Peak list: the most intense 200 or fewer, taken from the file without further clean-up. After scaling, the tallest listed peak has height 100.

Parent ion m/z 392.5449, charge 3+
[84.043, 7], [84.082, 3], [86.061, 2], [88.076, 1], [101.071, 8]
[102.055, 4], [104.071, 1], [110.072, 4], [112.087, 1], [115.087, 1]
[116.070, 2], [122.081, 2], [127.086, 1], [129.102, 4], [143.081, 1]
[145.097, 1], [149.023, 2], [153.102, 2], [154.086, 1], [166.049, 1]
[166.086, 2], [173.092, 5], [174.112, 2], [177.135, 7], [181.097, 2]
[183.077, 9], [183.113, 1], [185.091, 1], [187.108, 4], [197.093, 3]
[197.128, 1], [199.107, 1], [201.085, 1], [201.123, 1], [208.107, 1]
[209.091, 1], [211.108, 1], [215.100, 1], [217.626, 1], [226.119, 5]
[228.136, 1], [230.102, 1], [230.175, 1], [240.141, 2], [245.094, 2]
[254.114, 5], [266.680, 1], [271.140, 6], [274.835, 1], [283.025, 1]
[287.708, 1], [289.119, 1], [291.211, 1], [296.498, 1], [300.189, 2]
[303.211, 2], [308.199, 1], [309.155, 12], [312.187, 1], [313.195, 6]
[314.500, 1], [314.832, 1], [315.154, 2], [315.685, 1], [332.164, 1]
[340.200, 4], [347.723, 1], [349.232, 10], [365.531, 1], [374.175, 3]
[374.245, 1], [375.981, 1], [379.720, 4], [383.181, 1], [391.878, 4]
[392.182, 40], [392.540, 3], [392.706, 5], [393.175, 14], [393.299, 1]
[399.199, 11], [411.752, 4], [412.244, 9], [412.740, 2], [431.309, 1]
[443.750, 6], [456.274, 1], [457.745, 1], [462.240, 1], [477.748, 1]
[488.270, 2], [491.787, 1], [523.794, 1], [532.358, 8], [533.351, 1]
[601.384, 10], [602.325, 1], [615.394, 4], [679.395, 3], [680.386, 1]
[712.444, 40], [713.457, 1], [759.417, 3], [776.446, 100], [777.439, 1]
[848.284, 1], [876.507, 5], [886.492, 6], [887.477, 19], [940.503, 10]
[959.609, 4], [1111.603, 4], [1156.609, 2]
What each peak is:
imm E-H2O: 84.043
imm K-NH3: 84.082
imm Q: 101.071
a1: 102.055
imm R-NH3: 112.087
internal AA-CO: 115.087
internal AA: 143.081
a2: 173.092
b2-H2O: 183.077
b2: 201.085
internal QP: 226.119
internal PM[+15.9949]: 245.094
b3-H2O: 254.114
y4(2+): 266.680
internal AAQ: 271.140
y2: 303.211
y5-CH4SO(2+): 308.199
y5(2+): 340.200
y6-H2O(2+): 379.720
y3: 431.309
y7-H2O(2+): 443.750
y8-CH4SO(2+): 456.274
y8(2+): 488.270
y9(2+): 523.794
y4: 532.358
y5-CH4SO: 615.394
y5: 679.395
y6-CH4SO: 712.444
y6-NH3: 759.417
y6: 776.446
y7-H2O: 886.492
y7-NH3: 887.477
Putative IDs:
1) EAAQPM[+15.9949]TKKR	high
PTMs: oxidation on M6
Calculated mass: 1174.6128 Da
Bonds covered: 7 of 9
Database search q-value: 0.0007
Protein match: Melanoma antigen preferentially expressed in tumors (PRAME, P78395)
Protein's organism: Homo sapiens
Order taken from the database: A3-Q4, K9-R10

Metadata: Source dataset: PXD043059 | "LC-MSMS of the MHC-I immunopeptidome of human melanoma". Organism: Homo sapiens. Recorded for this sample: extract: MHC class I immunoprecipitated peptides. Proteolytic digestion was not part of the sample preparation. MS instrument: orbitrap.